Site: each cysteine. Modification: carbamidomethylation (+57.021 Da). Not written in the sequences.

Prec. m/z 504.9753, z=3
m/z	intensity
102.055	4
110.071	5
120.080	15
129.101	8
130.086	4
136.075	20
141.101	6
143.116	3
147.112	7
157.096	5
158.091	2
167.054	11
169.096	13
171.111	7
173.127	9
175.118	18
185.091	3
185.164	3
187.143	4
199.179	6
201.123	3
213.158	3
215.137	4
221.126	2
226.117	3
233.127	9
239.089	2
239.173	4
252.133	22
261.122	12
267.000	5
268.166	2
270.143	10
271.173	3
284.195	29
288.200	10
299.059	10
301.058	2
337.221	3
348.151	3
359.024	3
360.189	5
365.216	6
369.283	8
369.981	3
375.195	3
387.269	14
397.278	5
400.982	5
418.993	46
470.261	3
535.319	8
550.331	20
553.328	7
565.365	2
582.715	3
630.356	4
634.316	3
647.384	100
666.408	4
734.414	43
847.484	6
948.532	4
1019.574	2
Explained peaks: 175.12 = y1 +R, 288.20 = y2 +I, 387.27 = y3 +V, 550.33 = y4 +Y, 647.38 = y5 +P, 734.41 = y6 +S, 1019.57 = y9 +ATI, 171.11 = b2 +LG, 284.20 = b3 +L, 397.28 = b4 +I, 565.37 = b6 +PA, 666.41 = b7 +T, 158.09 = y1-NH3, 271.17 = y2-NH3, 630.36 = y5-NH3, 143.12 = a2, 369.28 = a4, 141.10 = internal PA-CO, 157.10 = internal SP-CO, 169.10 = internal PA, 173.13 = internal IS-CO, 185.09 = internal SP, 185.16 = internal VI-CO, 187.14 = internal TI-CO, 201.12 = internal IS, 213.16 = internal VI, 215.14 = internal TI, 233.13 = internal PY-CO, 252.13 = internal PAT-H2O, 261.12 = internal PY, 270.14 = internal PAT, 348.15 = internal SPY, 360.19 = internal PYV, 470.26 = internal PATIS, 136.08 = imm(Y)
ID: LGLIPATISPYVIR
Reliability: 99%
Modifications: none
Calculated mass: 1511.9076 Da
Explained intensity: 69%
Bond coverage: 12 of 13
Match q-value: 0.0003
Order not fixed by the main ion series: L1-G2

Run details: Enzyme used for proteolysis: trypsin. MS used: Q Exactive. Multiply charged fragments may be listed at their singly charged m/z, since the data were charge-deconvoluted.